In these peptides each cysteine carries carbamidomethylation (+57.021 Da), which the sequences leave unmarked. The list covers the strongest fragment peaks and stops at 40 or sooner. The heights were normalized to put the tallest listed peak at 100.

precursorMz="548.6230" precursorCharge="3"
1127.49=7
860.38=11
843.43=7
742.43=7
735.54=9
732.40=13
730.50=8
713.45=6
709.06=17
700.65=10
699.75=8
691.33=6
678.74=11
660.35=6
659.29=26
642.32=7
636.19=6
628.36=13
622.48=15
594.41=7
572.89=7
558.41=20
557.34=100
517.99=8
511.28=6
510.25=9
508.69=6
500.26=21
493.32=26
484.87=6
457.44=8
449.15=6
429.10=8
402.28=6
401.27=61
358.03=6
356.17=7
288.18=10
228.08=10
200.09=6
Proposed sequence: NLQTAMAGDNAGVLLR
Confidence: very strong
Other candidates: nothing close
Modifications: none | Elemental formula: C68H118N22O23S | Calculated mass: 1642.8461 Da | Share of listed intensity explained: 77% | Bond coverage: 11 of 15 | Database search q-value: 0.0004 | Protein match: Elongation factor Tu (tuf, Q600B6) | Protein's organism: Mesomycoplasma hyopneumoniae | Order not shown by the fragments: N1-L2, A5-M6, A7-D9
Fragment ions:
1127.49=7 (b12-NH3)
860.38=11 (none)
843.43=7 (none)
742.43=7 (y7)
735.54=9 (b15^2+)
732.40=13 (none)
730.50=8 (none)
713.45=6 (none)
709.06=17 (y14^2+)
700.65=10 (none)
699.75=8 (none)
691.33=6 (none)
678.74=11 (b14^2+)
660.35=6 (b6 isotope)
659.29=26 (b6)
642.32=7 (b6-NH3)
636.19=6 (none)
628.36=13 (y6)
622.48=15 (b13^2+)
594.41=7 (y12^2+)
572.89=7 (b12^2+)
558.41=20 (y5 isotope)
557.34=100 (y5)
517.99=8 (none)
511.28=6 (none)
510.25=9 (b5-H2O)
508.69=6 (b10^2+)
500.26=21 (y4 or a5)
493.32=26 (y10^2+)
484.87=6 (none)
457.44=8 (none)
449.15=6 (none)
429.10=8 (none)
402.28=6 (y3 isotope)
401.27=61 (y3)
358.03=6 (none)
356.17=7 (b3)
288.18=10 (y2)
228.08=10 (b2)
200.09=6 (a2)

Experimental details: The study covers Mesomycoplasma hyopneumoniae 232 and Mycoplasma feriruminatoris. Whole-proteome label-free shotgun comparison of a slow-growing mycoplasma (M. hyopneumoniae) and a fast-growing one (M. feriruminatoris) to study proteome features linked to growth rate. Cells of each species were grown in their own medium, lysed with urea or SDS buffer, with two biological replicates per condition and species. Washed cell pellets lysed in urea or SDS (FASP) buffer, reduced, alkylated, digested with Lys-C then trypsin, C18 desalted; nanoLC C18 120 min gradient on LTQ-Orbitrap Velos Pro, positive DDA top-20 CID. Experimental condition: strain: 232; material: cells; medium: Hayflick medium without glucose with 0.5% sodium pyruvate; time: 48 h growth. The sample was digested using trypsin. Fragmentation: CID; instrument: LTQ Orbitrap Velos. Fragment tolerance: 0.5 m/z.